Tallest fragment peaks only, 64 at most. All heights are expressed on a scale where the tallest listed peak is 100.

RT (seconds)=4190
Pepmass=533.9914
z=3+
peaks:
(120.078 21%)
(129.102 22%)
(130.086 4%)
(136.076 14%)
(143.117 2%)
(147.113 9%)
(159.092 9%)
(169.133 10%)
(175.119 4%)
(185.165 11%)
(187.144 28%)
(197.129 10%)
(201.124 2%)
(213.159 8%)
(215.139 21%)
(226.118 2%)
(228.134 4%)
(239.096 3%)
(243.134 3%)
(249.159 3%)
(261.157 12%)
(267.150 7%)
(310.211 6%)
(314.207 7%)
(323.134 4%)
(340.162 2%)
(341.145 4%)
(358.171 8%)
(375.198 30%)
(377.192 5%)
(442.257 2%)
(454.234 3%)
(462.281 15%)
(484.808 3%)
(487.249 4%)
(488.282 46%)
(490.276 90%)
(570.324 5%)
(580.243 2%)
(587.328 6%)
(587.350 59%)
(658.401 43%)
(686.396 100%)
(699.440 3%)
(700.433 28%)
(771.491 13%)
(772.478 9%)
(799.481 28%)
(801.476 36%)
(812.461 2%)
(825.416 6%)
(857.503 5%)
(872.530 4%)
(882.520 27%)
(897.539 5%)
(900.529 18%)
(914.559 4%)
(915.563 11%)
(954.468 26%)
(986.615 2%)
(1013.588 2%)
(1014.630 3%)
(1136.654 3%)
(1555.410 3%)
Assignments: 147.11 [y1], 261.16 [y2], 375.20 [y3], 488.28 [y4], 587.35 [y5], 700.43 [y6], 801.48 [y7], 914.56 [y8], 377.19 [b3], 490.28 [b4], 587.33 [b5], 686.40 [b6], 799.48 [b7], 900.53 [b8], 129.10 [y1-H2O], 130.09 [y1-NH3], 358.17 [y3-NH3], 570.32 [y5-NH3], 897.54 [y8-NH3], 882.52 [b8-H2O], 442.26 [b8-NH3++], 462.28 [a4], 658.40 [a6], 771.49 [a7], 872.53 [a8], 169.13 [int PV-CO], 185.17 [int VL-CO], 187.14 [int LT-CO], 197.13 [int PV], 213.16 [int VL], 215.14 [int LT], 228.13 [int LN], 310.21 [int IPV], 314.21 [int VLT], 136.08 [imm(Y)]
Rank 1: RYGIPVLTIVLNNK
Conf.: near certain
Modified residues: none | Chemical formula: C74H126N20O19 | Calculated monoisotopic mass: 1598.9508 Da | Precursor mass error: +1.0 ppm | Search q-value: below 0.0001 | Species: Sordaria macrospora

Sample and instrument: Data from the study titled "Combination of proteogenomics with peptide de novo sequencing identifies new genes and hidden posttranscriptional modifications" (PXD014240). The sample derives from Sordaria macrospora. Sample details: strain: R19027 (wild type); genotype: wild type; genome: PRJNA391581; material: mycelium; time: 7 days; medium: BMM liquid medium; method: trypsin digestion, pH 8. enzyme=trypsin.